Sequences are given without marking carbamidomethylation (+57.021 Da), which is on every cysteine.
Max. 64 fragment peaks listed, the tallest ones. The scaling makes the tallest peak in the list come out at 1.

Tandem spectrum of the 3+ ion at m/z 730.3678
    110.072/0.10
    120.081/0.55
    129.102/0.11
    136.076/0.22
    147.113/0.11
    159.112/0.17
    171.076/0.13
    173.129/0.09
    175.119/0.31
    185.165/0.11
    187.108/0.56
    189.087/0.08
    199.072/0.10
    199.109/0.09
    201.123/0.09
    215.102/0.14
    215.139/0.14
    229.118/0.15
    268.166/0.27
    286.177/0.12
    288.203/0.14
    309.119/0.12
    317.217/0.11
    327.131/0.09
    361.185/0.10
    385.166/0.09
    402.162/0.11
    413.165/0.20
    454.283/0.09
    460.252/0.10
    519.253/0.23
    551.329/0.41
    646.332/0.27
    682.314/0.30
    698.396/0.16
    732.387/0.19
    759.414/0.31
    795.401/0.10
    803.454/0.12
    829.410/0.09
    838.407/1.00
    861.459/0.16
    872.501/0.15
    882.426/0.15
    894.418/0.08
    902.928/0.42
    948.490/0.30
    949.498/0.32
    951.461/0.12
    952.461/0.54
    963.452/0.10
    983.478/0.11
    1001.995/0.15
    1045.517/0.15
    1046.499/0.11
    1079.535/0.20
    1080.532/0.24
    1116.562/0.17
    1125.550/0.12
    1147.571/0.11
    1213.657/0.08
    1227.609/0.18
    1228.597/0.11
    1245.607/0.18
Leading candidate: VSVVEPGNFIAATSLYGGTER, carrying a sodium ion in place of a proton (+21.982 Da) at an undetermined site
Confidence: high
Could also be: none
Taxon: Bos taurus; Precursor neutral mass: 2188.082 Da
Fragment ions: y1 at 175.12; y5 at 519.25; y6 at 682.31; y7 at 795.40; y8 at 882.43; y9 at 983.48; y11 at 1125.55; y17++ at 902.93; y18++ at 952.46; y19++ at 1002.00; y20++ at 1045.52; b2 at 187.11; b3 at 286.18; b9 at 951.46; y17-NH3++ at 894.42; b3-H2O at 268.17; a2 at 159.11; imm(F) at 120.08; imm(Y) at 136.08

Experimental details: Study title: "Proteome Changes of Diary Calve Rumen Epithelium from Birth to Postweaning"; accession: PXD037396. Taxonomy: Bos taurus. Recorded for this sample: strain: Holstein; material: rumen epithelium. The digestion used trypsin. For these measurements the instrument was Q Exactive HF and fragmentation was done by HCD.